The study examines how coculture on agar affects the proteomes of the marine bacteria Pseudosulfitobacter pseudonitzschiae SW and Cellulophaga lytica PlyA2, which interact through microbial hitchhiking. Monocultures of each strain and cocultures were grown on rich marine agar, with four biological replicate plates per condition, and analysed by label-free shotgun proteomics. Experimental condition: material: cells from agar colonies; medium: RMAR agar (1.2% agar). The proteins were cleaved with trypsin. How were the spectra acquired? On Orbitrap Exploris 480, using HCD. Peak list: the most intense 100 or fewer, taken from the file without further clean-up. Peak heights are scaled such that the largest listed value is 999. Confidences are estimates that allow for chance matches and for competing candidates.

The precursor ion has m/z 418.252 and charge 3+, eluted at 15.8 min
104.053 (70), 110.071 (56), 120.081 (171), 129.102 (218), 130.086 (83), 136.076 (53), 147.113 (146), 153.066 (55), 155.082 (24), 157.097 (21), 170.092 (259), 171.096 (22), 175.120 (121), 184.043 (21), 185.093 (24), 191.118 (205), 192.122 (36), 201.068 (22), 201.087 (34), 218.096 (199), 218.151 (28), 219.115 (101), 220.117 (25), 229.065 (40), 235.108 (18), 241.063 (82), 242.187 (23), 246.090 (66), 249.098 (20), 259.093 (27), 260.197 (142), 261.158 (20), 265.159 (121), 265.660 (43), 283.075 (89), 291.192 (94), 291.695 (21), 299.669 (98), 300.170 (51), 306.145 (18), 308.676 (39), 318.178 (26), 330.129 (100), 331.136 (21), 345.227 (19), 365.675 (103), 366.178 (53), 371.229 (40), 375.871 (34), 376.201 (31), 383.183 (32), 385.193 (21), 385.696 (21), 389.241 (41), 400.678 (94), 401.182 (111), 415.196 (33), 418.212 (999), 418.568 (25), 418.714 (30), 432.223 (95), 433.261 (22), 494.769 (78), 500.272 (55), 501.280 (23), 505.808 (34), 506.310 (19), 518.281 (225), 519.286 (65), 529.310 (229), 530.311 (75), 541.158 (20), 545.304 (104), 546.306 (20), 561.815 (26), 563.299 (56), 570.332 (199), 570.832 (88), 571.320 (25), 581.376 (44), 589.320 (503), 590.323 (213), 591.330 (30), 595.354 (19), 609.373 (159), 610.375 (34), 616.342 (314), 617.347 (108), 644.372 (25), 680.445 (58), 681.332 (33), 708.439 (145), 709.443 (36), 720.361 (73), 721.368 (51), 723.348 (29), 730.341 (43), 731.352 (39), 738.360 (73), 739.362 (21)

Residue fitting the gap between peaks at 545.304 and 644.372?
The observed gap, 99.068, agrees with the residue mass of valine (V), 99.068.

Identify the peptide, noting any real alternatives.
  IERPIVINGNK: 0.99

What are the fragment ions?
y1-H2O at 129.102 | b3-H2O^2 at 191.118 | y10^2 at 570.332 | b5 at 609.373 | y1 at 147.113 | b6 at 708.439 | y5 at 545.304 | y4 at 432.223 | y10^2 iso1 at 570.832 | y1-NH3 at 130.086 | a6 at 680.445 | a5 at 581.376 | b6 iso1 at 709.443 | y9^2 at 505.808 | b5 iso1 at 610.375 | y4-NH3 at 415.196 | y10-NH3^2 at 561.815 | y3 at 318.178 | y6 at 644.372 | y5 iso1 at 546.306 | y2 at 261.158 | y9^2 iso1 at 506.310

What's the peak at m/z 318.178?
m/z 318.178 is assigned as y3, that is, the last 3 residues (GNK), charge 1+.

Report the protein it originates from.
Arsenate reductase (Celly_2712, F0RAG6, Cellulophaga lytica), residues 89 to 99.

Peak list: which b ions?
b5 and b6.

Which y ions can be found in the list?
y1, y2, y3, y4, y5, y6, y9 and y10.